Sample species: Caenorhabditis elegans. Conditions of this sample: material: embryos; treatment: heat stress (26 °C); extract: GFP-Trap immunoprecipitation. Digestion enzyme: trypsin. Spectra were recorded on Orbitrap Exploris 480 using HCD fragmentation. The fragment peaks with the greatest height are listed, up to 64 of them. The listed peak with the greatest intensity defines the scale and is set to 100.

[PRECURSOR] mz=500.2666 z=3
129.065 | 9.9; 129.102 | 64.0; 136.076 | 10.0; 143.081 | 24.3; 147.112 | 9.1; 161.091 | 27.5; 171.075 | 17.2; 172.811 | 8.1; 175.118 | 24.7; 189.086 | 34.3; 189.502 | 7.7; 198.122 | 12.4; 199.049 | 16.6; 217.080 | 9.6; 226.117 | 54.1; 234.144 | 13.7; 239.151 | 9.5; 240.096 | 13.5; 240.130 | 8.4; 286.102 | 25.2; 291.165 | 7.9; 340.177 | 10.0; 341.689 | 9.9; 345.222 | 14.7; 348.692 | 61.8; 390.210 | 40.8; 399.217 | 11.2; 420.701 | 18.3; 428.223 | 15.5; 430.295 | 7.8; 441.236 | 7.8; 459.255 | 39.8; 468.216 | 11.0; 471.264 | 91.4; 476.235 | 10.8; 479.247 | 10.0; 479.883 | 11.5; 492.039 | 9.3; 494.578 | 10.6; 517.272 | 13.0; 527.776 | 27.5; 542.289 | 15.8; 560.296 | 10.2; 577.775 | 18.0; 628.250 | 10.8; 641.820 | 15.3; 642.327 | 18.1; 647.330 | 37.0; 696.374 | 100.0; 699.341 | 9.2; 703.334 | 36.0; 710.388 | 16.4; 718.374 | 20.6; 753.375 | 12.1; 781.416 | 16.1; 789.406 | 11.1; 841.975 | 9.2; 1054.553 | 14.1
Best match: STQKPPAAASTPQSK
Confidence: near certain, 99%
Chemical formula: C63H107N19O23 | Explained intensity: 32% | Source protein: TPX2 domain-containing protein (tpxl-1, G5EDE7) | Protein positions: 492-506 | Observed mass: 1497.778 Da | Order not shown by the fragments: S1-T2, Q3-K4, P6-A7, P12-Q13
Fragment ions:
* 129.102 = y1-H2O
* 459.255 = y4
* 647.330 = y6
* 189.086 = b2
* 161.091 = a2
* 527.776 = y11++
* 718.374 = y7
* 171.075 = b2-H2O
* 710.388 = b7
* 781.416 = b8
* 542.289 = b5
* 1054.553 = y11
* 234.144 = y2
* 789.406 = y8
* 560.296 = y5
* 479.247 = y10++
* 147.112 = y1
* 441.236 = y4-H2O